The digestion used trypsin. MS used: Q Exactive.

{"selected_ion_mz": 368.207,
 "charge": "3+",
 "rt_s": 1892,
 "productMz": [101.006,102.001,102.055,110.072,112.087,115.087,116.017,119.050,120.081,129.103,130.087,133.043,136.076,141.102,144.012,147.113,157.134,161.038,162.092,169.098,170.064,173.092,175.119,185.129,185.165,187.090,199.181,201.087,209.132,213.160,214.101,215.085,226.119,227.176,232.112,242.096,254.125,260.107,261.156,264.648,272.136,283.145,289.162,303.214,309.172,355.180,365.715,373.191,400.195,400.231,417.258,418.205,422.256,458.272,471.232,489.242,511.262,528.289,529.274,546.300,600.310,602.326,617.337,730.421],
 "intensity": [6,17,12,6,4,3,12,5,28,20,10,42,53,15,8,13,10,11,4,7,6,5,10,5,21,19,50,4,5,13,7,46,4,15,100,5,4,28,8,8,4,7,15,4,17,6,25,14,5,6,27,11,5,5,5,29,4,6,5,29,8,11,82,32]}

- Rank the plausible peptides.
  {"C[Carbamidomethyl]VLLAENRK": 0.99}

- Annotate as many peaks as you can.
  a2 = 232.112, y5 = 617.337, int. LL-CO = 199.181, a1 = 133.043, y6 = 730.421, y4 = 546.300, b2 = 260.107, y3 = 417.258, y6++ = 365.715, int. VL-CO = 185.165, y1-H2O = 129.103, y5++ = 309.172, int. LL = 227.176, b3 = 373.191, int. VL = 213.160, y1 = 147.113, imm(E) = 102.055, y1-NH3 = 130.087, int. LA-CO = 157.134, y5-NH3 = 600.310, y4-H2O++ = 264.648, y3-NH3 = 400.231, y4-H2O = 528.289, b3-H2O = 355.180, y4-NH3 = 529.274, int. ENR = 400.195, int. AENR = 471.232, b2-H2O = 242.096, int. LA = 185.129, y3++ = 209.132, int. AE-CO = 173.092, y7++ = 422.256, y2 = 303.214, imm(R-NH3) = 112.087, int. AE = 201.087

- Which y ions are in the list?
  y1, y2, y3, y4, y5, y6 and y7.

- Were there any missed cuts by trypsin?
  1, after R8.